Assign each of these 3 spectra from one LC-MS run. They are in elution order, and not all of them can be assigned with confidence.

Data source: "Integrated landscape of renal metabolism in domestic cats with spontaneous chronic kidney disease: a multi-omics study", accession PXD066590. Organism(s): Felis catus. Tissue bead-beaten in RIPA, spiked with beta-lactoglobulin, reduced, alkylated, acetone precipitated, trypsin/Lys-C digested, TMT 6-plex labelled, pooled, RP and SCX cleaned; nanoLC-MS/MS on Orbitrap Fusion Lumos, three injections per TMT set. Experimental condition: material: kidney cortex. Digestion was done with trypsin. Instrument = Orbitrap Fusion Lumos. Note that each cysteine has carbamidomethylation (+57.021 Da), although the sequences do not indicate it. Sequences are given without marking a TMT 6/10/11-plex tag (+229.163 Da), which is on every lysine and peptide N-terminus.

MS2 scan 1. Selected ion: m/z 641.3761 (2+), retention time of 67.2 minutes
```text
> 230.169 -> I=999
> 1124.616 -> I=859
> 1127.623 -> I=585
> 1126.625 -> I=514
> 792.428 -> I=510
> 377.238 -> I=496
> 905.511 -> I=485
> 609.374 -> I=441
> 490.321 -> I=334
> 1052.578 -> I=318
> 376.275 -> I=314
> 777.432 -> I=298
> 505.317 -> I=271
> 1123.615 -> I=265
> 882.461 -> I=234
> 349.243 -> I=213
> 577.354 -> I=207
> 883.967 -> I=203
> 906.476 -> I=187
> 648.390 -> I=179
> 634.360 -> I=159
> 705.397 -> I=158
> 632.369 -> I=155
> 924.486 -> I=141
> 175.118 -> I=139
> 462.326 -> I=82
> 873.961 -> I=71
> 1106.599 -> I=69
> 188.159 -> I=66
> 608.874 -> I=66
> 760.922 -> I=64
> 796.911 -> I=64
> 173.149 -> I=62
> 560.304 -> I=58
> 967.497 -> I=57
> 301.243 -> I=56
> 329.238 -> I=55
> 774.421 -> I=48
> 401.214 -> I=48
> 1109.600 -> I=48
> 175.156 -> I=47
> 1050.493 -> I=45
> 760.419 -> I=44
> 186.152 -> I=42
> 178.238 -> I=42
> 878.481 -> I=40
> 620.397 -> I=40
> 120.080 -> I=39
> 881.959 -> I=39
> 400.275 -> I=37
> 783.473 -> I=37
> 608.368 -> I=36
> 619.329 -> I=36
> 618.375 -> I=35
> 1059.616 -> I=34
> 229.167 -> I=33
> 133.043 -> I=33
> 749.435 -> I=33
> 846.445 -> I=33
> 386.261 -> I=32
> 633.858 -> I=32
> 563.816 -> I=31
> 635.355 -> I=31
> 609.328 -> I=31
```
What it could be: unassigned

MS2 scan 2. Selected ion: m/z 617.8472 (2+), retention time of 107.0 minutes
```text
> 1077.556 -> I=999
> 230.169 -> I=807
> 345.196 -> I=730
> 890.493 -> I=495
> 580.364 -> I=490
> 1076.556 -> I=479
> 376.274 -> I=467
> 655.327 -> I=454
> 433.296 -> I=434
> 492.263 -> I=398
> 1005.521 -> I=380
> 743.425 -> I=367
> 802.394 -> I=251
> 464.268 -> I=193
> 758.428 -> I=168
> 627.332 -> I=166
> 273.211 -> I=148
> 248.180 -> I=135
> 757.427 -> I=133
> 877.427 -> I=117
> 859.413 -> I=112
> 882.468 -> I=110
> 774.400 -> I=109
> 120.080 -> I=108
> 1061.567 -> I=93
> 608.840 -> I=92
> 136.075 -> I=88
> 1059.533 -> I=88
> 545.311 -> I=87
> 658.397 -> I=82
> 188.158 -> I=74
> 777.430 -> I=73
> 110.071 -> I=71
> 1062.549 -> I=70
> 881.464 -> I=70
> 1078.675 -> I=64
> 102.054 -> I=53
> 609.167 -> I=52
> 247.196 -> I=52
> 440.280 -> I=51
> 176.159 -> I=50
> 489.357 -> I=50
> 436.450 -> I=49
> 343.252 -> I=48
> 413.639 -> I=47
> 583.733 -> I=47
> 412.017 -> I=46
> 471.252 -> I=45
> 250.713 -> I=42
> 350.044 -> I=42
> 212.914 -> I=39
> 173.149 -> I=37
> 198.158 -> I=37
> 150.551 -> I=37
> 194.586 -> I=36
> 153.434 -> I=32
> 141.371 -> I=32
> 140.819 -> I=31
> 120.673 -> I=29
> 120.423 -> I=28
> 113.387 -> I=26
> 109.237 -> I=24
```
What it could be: unidentified

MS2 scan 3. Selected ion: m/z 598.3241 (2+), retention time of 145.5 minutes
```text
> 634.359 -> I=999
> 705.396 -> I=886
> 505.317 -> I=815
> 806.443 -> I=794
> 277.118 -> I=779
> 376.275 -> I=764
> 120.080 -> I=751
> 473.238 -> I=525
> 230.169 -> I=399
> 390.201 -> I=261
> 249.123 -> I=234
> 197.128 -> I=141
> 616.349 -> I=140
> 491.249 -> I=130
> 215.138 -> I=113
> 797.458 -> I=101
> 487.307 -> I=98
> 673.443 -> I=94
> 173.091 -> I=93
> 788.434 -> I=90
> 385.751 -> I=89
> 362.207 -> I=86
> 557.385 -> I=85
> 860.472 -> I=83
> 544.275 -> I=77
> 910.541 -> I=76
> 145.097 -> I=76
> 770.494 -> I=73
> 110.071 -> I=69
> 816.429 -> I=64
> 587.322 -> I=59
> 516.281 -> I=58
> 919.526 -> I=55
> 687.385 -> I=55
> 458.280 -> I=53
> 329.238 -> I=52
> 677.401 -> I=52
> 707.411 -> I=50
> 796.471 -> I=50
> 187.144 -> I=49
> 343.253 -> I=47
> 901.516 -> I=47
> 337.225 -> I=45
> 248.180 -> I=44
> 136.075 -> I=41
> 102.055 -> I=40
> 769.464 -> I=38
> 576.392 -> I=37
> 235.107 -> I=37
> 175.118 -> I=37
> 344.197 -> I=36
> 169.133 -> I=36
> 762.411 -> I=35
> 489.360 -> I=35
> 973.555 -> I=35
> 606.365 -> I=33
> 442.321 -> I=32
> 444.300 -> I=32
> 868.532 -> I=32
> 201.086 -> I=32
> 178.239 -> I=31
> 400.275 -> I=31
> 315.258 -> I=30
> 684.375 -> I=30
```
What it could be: none found
Several fragments fit a peptide of similar m/z: IDEPILLPPSIK, 3+, precursor 598.38. Ions: y1 376.275, b2 458.280, y2 489.360, y3 576.392, b3 587.322, y4 673.443, b4 684.375, y5 770.494, b5 797.458, b6 910.541